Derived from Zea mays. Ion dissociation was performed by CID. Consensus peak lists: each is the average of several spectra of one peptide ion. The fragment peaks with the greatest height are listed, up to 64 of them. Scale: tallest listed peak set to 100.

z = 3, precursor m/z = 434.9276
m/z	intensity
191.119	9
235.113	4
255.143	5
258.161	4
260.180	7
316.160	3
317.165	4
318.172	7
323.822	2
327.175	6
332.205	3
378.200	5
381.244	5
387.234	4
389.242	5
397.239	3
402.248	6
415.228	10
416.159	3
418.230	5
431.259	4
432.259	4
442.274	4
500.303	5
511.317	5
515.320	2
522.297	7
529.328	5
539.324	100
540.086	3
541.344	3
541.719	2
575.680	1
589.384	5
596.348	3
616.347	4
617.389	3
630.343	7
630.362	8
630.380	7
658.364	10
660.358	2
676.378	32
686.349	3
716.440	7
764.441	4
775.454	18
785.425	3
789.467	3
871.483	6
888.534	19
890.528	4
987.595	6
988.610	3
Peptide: PAFVLVHPVAPR
Chance of being right: 99%
Mods: none
Peak labels:
m/z 539.324: y5
m/z 676.378: y6
m/z 888.534: y8
m/z 775.454: y7
m/z 415.228: b4
m/z 522.297: y5-NH3
m/z 871.483: y8-NH3
m/z 987.595: y9
m/z 255.143: y2-NH3
m/z 442.274: y4
m/z 387.234: a4
m/z 235.113: internal HP
m/z 431.259: b8^2
m/z 764.441: b7
m/z 988.610: y9 M+1
m/z 316.160: b3